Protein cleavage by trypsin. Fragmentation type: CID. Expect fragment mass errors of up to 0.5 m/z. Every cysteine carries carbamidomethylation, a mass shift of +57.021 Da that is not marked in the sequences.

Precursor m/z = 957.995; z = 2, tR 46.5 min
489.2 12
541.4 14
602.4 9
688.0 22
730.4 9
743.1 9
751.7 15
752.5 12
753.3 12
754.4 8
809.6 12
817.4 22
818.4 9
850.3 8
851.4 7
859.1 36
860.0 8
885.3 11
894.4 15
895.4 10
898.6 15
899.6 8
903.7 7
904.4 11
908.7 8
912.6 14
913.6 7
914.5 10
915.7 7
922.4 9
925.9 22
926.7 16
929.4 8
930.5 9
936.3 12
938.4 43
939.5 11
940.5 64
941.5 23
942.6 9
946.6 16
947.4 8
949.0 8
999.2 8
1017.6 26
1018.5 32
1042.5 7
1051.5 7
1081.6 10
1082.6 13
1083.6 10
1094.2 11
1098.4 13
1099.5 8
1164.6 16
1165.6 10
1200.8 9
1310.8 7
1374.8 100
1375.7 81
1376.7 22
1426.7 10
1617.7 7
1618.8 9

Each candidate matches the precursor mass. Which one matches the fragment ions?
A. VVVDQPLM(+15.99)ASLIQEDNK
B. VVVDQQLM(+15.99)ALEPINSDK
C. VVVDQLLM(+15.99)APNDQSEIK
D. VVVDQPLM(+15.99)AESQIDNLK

D, namely VVVDQPLM(+15.99)AESQIDNLK. b and y ions matched to peaks: 12 for A, 10 for B, 11 for C and 18 for D.

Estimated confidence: 99%
Peak annotations: 489.2 [y4]; 541.4 [b5]; 602.4 [y5]; 688.0 [y12 2+]; 730.4 [y6]; 809.6 [y14 2+]; 817.4 [y7]; 818.4 [y7 iso1]; 859.1 [y15 2+]; 898.6 [b8]; 899.6 [b8 iso1]; 908.7 [y16 2+]; 929.4 [y8-NH3]; 946.6 [y8]; 947.4 [y8 iso1]; 949.0 [precursor-H2O 2+]; 1017.6 [y9]; 1081.6 [b10-NH3]; 1164.6 [y10]; 1165.6 [y10 iso1]; 1374.8 [y12]; 1375.7 [y12 iso1]; 1426.7 [b13]; 1617.7 [y14]; 1618.8 [y14 iso1]